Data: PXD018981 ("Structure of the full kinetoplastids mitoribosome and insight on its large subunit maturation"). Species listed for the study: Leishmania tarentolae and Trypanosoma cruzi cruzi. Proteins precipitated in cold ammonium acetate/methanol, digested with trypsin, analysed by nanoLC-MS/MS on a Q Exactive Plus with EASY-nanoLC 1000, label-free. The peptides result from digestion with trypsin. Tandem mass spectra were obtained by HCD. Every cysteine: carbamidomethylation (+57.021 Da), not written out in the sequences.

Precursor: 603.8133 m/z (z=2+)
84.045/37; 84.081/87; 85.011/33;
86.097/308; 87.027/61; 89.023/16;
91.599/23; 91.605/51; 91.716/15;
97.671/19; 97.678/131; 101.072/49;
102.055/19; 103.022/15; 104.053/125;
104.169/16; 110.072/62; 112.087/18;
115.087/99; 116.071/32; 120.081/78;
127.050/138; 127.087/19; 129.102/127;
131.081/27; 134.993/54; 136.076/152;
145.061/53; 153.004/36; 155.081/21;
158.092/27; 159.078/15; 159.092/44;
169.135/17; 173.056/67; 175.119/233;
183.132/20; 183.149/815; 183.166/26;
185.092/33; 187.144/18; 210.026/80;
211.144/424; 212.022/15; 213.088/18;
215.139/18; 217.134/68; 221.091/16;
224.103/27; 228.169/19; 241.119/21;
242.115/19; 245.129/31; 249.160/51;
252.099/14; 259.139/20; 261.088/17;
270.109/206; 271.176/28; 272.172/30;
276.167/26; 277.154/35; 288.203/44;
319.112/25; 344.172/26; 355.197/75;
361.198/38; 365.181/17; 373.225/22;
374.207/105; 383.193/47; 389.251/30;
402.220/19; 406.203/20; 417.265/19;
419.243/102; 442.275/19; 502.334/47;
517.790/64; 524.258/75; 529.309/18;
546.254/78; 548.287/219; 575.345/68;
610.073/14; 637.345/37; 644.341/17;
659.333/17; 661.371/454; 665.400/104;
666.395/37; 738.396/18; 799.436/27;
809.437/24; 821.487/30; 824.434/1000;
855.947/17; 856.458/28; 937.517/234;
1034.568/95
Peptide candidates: {"GDPLYLEMLR": "very high, 99%"}
Calculated mass: 1205.6114 Da | Share of listed intensity explained: 68% | Protein match: Uncharacterized protein (LtaPh_1310700, A0A640KGW1) | Position in protein: 462-471 | Species: Leishmania tarentolae | Order not shown by the fragments: G1-D2
Peaks accounted for:
y1 175.119
y2 288.203
y3 419.243
y4 548.287
y5 661.371
y6 824.434
y7 937.517
y8 1034.568
y8++ 517.790
b2 173.056
b3 270.109
b4 383.193
b5 546.254
b6 659.333
y1-NH3 158.092
y2-NH3 271.176
y3-NH3 402.220
y5-NH3 644.341
b3-H2O 252.099
b4-H2O 365.181
a2 145.061
a3 242.115
a4 355.197
int PL-CO 183.149
int DP-CO 185.092
int PL 211.144
int DP 213.088
int LY-CO 249.160
int EM 261.088
int LY 277.154
int PLY 374.207
imm(E-H2O) 84.045
imm(L/I) 86.097
imm(E) 102.055
imm(M) 104.053
imm(R-NH3) 112.087
imm(Y) 136.076